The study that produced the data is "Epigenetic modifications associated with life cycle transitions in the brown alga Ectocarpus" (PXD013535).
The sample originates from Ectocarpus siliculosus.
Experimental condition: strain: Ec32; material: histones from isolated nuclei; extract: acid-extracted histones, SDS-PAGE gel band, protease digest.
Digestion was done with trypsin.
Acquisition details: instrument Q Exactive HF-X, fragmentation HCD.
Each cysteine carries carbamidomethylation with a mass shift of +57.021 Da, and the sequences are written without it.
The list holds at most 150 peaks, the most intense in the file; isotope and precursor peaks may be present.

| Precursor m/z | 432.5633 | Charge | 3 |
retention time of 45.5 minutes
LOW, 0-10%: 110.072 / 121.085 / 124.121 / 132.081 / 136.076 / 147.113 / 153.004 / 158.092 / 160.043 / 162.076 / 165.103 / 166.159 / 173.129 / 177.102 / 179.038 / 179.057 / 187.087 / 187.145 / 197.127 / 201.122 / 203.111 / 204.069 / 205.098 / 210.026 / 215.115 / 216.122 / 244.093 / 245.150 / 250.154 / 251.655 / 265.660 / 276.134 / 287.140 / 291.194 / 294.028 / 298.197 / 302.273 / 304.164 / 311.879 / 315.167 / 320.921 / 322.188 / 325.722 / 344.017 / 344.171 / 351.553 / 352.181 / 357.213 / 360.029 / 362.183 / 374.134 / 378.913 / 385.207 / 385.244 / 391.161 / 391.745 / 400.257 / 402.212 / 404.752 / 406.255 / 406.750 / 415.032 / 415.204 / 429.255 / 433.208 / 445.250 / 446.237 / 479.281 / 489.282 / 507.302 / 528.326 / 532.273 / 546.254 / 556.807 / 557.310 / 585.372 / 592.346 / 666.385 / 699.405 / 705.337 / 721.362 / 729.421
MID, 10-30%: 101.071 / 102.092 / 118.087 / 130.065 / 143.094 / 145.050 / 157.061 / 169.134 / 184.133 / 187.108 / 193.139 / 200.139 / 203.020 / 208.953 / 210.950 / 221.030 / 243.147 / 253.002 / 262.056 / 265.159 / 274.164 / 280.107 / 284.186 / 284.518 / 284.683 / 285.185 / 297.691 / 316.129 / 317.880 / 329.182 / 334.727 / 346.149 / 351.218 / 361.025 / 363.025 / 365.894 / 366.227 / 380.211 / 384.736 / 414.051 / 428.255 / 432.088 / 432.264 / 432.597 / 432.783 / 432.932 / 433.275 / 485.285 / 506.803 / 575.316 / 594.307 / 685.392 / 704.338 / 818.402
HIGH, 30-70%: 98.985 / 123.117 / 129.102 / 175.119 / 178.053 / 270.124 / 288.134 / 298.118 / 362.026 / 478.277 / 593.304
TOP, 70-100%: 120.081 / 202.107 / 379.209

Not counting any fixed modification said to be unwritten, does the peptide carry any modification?
No reportable modification.

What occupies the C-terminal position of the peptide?
Residue: arginine (R).

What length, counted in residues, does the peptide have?
A total of 11 residues.

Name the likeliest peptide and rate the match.
AKEVFQDVGFR
Certainty: 0.99

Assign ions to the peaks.
175.12 is y1, 322.19 is y2, 379.21 is y3, 478.28 is y4, 593.30 is y5, 721.36 is y6, 200.14 is b2, 329.18 is b3, 575.32 is b5, 818.40 is b7, 158.09 is y1-NH3, 362.18 is y3-NH3, 704.34 is y6-NH3, 352.18 is y6-H2O^2+, 304.16 is internal VGF, 357.21 is internal KEV, 391.16 is internal FQD, 101.07 is imm Q, 120.08 is imm F, 121.09 is imm F isotope, 380.21 is y3 isotope, 479.28 is y4 isotope, 594.31 is y5 isotope, 705.34 is y6-NH3 isotope

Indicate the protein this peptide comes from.
Hyaluronan/mRNA-binding protein domain-containing protein (Esi_0378_0023, D7FZM3), residues 351 to 361.

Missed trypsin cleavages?
No cut occurred after K2, so the count is 1.

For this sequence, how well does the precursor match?
Theory gives m/z 432.5629; the error is then +0.8 ppm.

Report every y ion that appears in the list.
y1, y2, y3, y4, y5 and y6.